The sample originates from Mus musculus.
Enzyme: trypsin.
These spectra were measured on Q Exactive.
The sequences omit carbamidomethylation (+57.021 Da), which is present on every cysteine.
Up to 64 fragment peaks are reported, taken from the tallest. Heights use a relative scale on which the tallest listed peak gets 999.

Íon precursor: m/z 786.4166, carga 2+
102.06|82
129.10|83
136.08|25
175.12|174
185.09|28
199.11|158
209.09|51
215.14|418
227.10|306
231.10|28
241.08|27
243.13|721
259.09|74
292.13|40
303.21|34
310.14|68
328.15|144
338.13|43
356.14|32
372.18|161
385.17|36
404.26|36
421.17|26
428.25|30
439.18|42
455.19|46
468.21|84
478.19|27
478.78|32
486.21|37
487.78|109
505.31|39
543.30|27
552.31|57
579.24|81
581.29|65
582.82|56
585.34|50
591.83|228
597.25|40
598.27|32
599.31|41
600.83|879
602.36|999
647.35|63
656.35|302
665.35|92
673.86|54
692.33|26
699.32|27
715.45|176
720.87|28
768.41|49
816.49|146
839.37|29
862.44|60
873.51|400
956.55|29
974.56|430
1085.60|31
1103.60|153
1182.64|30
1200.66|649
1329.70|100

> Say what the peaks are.
* 602.36 = y5
* 600.83 = y11++
* 243.13 = b2
* 1200.66 = y11
* 974.56 = y9
* 215.14 = a2
* 873.51 = y8
* 227.10 = int. EP
* 656.35 = y12-H2O++
* 591.83 = y11-H2O++
* 715.45 = y6
* 175.12 = y1
* 372.18 = b3
* 199.11 = int. PT
* 1103.60 = y10
* 816.49 = y7
* 328.15 = int. PET
* 487.78 = y9++
* 1329.70 = y12
* 665.35 = y12++
* 102.06 = imm. E
* 259.09 = int. EE
* 310.14 = int. PET-H2O
* 552.31 = y10++
* 209.09 = int. EP-H2O
* 585.34 = y5-NH3
* 338.13 = int. EEP-H2O
* 599.31 = int. PETGTI
* 505.31 = y4
* 385.17 = int. PETG
* 404.26 = y3
* 303.21 = y2
* 356.14 = int. EEP
* 598.27 = b5
* 478.78 = y9-H2O++
* 1085.60 = y10-H2O
* 428.25 = int. PTTK
* 1182.64 = y11-H2O
* 956.55 = y9-H2O
* 839.37 = b8-H2O
* 720.87 = y13-H2O++
* 231.10 = int. ET
* 543.30 = y10-H2O++
* 241.08 = int. EE-H2O
* 699.32 = b6

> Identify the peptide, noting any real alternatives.
LEEPETGTIPTTKR, 99%

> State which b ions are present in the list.
b2, b3, b5 and b6.

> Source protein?
Isoform 4 of Cytospin-B (Specc1, Q5SXY1-3), residues 8 to 21.

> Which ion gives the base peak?
Identity of m/z 602.36: y5 - the last 5 residues (PTTKR), charge 1+.